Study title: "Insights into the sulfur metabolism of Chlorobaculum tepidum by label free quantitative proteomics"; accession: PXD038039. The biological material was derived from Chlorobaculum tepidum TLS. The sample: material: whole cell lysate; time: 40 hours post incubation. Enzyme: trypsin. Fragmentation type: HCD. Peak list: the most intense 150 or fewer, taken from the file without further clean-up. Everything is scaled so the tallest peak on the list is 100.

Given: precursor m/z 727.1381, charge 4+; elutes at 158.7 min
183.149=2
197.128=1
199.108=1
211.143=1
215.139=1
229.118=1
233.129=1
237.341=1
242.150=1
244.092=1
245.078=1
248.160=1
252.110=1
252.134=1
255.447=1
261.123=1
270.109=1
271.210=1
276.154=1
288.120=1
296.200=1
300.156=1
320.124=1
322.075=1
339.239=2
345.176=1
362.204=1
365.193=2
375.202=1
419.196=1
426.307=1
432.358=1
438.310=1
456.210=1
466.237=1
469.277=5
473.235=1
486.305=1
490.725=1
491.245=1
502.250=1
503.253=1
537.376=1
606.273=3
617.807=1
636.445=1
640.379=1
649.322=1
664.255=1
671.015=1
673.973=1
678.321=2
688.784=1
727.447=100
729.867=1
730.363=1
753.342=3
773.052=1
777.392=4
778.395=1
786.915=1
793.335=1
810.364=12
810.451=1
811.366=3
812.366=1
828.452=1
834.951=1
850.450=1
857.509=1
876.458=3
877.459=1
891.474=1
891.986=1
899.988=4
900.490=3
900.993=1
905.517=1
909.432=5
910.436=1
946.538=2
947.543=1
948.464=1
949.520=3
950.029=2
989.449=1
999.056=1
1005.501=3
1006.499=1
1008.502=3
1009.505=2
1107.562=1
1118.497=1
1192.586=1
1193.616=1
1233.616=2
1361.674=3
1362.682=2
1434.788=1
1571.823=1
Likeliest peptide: INHPSEVVELDQPIKVVVVGFDENTK
Confidence in the match: firm, 99%
Calculated monoisotopic mass: 2904.5233 Da
Share of listed intensity explained: 40%
Bonds covered: 19 of 25
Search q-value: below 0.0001
Species: Chlorobaculum tepidum
Fragment assignments:
PI-28 internal 183.149
PI internal 211.143
EV internal 229.118
DQ internal 244.092
DE internal 245.078
y2 248.160
NH internal 252.110
GFD internal 320.124
PIK internal 339.239
y3-17 345.176
y3 362.204
b3 365.193
VGFD internal 419.196
KVVV internal 426.307
PIKV internal 438.310
y4-18 473.235
y4 491.245
PIKVV internal 537.376
y5 606.273
PIKVVV internal 636.445
b6 678.321
b13^2 729.867
b13^2 13C 730.363
y6 753.342
b7 777.392
b7 13C 778.395
y7-17 793.335
y7 810.364
y7 13C 811.366
y7 13C2 812.366
y15-17^2 828.452
b15^2 850.450
b8 876.458
b8 13C 877.459
b16-17^2 891.474
b16^2 899.988
b16^2 13C 900.490
b16^2 13C2 900.993
y8 909.432
y8 13C 910.436
b17^2 949.520
b17^2 13C 950.029
b18^2 999.056
b9 1005.501
b9 13C 1006.499
y9 1008.502
y9 13C 1009.505
y10 1107.562
b11 1233.616
b12 1361.674
b12 13C 1362.682
b14 1571.823